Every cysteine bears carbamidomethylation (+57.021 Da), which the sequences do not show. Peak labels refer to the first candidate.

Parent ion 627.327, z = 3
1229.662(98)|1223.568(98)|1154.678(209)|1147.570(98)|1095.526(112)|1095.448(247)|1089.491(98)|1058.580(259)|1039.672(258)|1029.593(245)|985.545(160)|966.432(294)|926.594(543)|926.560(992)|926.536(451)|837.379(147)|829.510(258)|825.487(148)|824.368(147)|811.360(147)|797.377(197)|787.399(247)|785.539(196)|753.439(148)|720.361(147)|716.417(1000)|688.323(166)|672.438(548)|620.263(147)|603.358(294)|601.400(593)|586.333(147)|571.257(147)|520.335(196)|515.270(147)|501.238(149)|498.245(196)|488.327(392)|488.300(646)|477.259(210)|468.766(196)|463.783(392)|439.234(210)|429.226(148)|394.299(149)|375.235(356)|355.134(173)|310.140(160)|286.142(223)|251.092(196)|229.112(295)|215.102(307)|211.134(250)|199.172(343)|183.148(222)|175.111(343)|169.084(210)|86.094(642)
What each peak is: 375.235 is y3 +SLR; 488.327 is y4 +L; 601.400 is y5 +L; 672.438 is y6 +A; 785.539 is y7 +L; 1029.593 is y9 +DE; 720.361 is b6; 966.432 is b8 +MD; 1095.448 is b9 +E; 86.094 is Imm-L/I
Peptide candidates:
* IIDYSQMDELALLSLR (prob. 99%)
Share of listed intensity explained: 23%
Bonds covered: 8 of 15
Protein: Protein RRP5 homolog (PDCD11, Q14690)
Residues: 421-436
Taxon: Homo sapiens
Observed mass: 1878.959 Da
Order not shown by the fragments: I1-Q6, S14-R16

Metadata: Taxon: Homo sapiens. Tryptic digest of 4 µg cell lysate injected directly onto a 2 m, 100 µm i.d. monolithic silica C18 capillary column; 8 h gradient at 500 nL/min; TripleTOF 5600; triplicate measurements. Sample details: strain: induced pluripotent stem cell line 606A1, passage 46; material: cell lysate. The protease used was trypsin. The experiment used TripleTOF 5600 as its mass spectrometer.